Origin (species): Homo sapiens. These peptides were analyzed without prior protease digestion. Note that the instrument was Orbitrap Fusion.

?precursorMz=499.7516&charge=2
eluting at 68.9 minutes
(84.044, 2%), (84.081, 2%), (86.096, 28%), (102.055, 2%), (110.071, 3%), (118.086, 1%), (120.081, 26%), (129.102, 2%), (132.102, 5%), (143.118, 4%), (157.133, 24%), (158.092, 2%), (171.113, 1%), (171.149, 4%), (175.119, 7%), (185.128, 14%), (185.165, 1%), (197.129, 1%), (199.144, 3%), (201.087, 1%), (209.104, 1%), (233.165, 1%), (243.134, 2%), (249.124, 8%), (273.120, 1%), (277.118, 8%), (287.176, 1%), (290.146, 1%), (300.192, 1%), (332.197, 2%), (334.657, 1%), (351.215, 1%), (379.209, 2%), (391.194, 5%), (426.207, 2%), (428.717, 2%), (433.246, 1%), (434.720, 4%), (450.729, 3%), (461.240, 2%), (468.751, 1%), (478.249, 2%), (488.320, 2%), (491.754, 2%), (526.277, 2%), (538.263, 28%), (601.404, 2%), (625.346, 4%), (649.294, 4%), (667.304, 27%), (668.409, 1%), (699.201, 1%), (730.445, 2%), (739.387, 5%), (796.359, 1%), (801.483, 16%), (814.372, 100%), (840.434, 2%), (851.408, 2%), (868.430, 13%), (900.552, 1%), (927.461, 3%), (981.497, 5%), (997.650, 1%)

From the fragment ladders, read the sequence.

The precursor m/z of 499.7516 at charge 2+ translates to a neutral mass of 997.489 Da.

y ions read from the C-terminal end; the starting point is water plus a proton (19.018):
y1 175.119: +156.101 = R
y2 290.146: +115.027 = D
y3 391.194: +101.048 = T
y4 538.263: +147.069 = F
y5 667.304: +129.041 = E
y6 814.372: +147.068 = F
y7 927.461: +113.089 = L/I
Between the last y ion and the whole peptide (MH+): 71.03 = A

b ladder as read from the N-terminus, with a proton (1.007) as the base:
b2 185.128: +184.121 = a mass that would fit A + L/I
b3 332.197: +147.069 = F
b4 461.240: +129.043 = E

It matches ALFEFTDR, which is 997.487 Da by calculation. Caveat: nothing in these steps tells L from I.

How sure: 99%
Ions assigned: imm E-H2O = 84.044 | imm L/I = 86.096 | imm E = 102.055 | imm F = 120.081 | a2+ = 157.133 | y1-NH3+ = 158.092 | y1+ = 175.119 | b2+ = 185.128 | int(FT) = 249.124 | y2-NH3+ = 273.120 | int(FE) = 277.118 | y2+ = 290.146 | b3+ = 332.197 | y3+ = 391.194 | a4+ = 433.246 | b4+ = 461.240 | y4+ = 538.263 | y5-H2O+ = 649.294 | y5+ = 667.304 | y6-H2O+ = 796.359 | y6+ = 814.372 | y7+ = 927.461
Likely co-fragmented peptide: GLAHFVNEI, charge 2, m/z 500.27; its peaks: y1+ = 132.102 | b2+ = 171.113 | b4+ = 379.209 | b5+ = 526.277 | b6+ = 625.346 | b7+ = 739.387 | b8+ = 868.430